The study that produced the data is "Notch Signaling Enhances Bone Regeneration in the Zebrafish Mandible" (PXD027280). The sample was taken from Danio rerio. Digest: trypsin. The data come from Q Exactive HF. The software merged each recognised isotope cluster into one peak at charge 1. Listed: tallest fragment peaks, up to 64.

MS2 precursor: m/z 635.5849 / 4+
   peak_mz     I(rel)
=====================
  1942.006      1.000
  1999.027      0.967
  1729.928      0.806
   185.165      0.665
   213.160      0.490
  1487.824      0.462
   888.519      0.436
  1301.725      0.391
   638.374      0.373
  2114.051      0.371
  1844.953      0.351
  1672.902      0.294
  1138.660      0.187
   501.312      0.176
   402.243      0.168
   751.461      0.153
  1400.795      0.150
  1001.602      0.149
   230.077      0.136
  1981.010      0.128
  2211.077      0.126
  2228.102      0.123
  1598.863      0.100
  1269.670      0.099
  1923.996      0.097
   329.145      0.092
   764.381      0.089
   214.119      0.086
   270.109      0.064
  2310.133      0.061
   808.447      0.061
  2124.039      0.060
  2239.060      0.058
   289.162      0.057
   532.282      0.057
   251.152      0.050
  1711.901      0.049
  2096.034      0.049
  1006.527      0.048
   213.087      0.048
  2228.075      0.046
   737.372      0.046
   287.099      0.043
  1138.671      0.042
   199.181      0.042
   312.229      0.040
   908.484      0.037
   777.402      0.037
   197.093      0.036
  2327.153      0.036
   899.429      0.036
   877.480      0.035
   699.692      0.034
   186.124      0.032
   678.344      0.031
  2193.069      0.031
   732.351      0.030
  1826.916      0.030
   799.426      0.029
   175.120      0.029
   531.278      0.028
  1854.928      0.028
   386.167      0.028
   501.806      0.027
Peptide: LVVNDGPDGGQSVYHIHIHVLGGR (99%)
Formula: C112H175N35O33 | Calculated monoisotopic mass: 2538.3092 Da | Intensity explained: 90% | Bonds covered: 21 of 23 | Species: Danio rerio | Neutral mass: 2538.310 Da | Residues whose order the peaks leave open: L1-V2
Peak labels:
175.120	y1
185.165	a2
186.124	int VN-28
213.087	int PD
213.160	b2
214.119	int VN
230.077	int ND
251.152	int HI
270.109	int DGP
287.099	int NDG
289.162	y3
312.229	b3
329.145	int VND
386.167	int VNDG
402.243	y4
501.312	y5
638.374	y6
678.344	b7-17
751.461	y7
808.447	y14^2
888.519	y8
1001.602	y9
1138.660	y10
1301.725	y11
1400.795	y12
1487.824	y13
1598.863	y14-17
1672.902	y15
1711.901	y16-18
1729.928	y16
1844.953	y17
1923.996	y18-18
1942.006	y18
1981.010	y19-18
1999.027	y19
2096.034	y20-18
2114.051	y20
2211.077	y21-17
2228.102	y21
2310.133	y22-17
2327.153	y22